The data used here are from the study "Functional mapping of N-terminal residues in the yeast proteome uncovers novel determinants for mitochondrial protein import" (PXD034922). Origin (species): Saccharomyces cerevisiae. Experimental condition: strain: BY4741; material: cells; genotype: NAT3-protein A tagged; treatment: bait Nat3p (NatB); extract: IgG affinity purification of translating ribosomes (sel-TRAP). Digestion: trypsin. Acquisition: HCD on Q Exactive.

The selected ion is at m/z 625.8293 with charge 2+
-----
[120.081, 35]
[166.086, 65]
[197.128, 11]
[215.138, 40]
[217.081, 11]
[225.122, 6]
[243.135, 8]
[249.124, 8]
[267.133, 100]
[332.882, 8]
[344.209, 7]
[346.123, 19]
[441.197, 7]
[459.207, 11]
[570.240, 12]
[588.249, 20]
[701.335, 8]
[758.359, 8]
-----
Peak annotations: 166.086 (y(1) +F) | 267.133 (y(2) +T) | 243.135 (b(2) +EI) | 459.207 (b(4) +SE) | 588.249 (b(5) +E) | 701.335 (b(6) +I) | 249.124 (y(2)-H2O) | 225.122 (b(2)-H2O) | 441.197 (b(4)-H2O) | 570.240 (b(5)-H2O) | 215.138 (a(2)) | 217.081 (internal SE) | 346.123 (internal SEE) | 120.081 (Imm-F)
Possible identities:
#1 EISEEIVAITF	high, 99%
Modified residues: none
Molecular formula: C57H91N11O20
Monoisotopic mass: 1249.6442 Da
Precursor mass error: -0.1 ppm
Explained intensity: 91%
Backbone bonds with an ion: 6 of 10
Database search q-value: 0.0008
Source protein: N-terminal acetyltransferase B complex subunit MDM20 (MDM20, Q12387)
Protein positions: 211-221
Protein's organism: Saccharomyces cerevisiae
Measured neutral mass: 1249.644 Da
Residues whose order the peaks leave open: E1-I2, S3-E4, V7-I9